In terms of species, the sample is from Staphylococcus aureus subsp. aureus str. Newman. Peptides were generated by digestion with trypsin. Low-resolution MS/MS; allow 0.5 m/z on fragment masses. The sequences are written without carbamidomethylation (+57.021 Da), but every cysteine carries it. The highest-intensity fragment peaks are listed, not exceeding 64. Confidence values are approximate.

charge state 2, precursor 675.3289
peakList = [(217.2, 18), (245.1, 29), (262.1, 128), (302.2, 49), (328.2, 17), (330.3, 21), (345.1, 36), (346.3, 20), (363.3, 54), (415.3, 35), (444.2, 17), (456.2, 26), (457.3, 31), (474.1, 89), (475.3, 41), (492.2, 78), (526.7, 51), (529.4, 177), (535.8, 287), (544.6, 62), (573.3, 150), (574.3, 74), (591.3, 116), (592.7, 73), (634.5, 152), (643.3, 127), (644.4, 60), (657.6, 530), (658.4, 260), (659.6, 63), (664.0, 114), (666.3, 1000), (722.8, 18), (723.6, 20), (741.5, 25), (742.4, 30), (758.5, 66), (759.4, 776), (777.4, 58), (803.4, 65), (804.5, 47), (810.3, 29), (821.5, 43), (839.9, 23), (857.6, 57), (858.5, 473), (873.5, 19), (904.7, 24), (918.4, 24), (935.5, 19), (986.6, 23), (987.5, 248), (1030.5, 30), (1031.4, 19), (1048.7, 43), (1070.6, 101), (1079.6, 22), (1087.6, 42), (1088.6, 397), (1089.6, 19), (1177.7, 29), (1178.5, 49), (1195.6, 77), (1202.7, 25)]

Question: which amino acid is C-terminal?
K = lysine.

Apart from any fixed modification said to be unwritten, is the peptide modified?
Yes, it is modified: oxidation on M10 and a heavy SILAC label on K11.

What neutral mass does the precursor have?
1348.643 Da, which is the difference m/z − 1.00728 multiplied by 2.

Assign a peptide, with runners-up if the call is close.
FNTEVTENLM[Oxidation]K[Label:13C(6)15N(2)] [99%]

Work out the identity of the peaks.
245.1 is b2-NH3 | 262.1 is b2 | 302.2 is y2 | 345.1 is b3-H2O | 363.3 is b3 | 415.3 is y3 | 474.1 is b4-H2O | 492.2 is b4 | 529.4 is y4 | 535.8 is y9-H2O(2+) | 573.3 is b5-H2O | 591.3 is b5 | 658.4 is y5 | 666.3 is precursor-H2O(2+) | 742.4 is y6-NH3 | 759.4 is y6 | 803.4 is b7-H2O | 821.5 is b7 | 858.5 is y7 | 918.4 is b8-NH3 | 935.5 is b8 | 987.5 is y8 | 1030.5 is b9-H2O | 1048.7 is b9 | 1070.6 is y9-H2O | 1088.6 is y9 | 1089.6 is y9 iso1 | 1177.7 is b10-H2O | 1178.5 is b10-NH3 | 1195.6 is b10 | 1202.7 is y10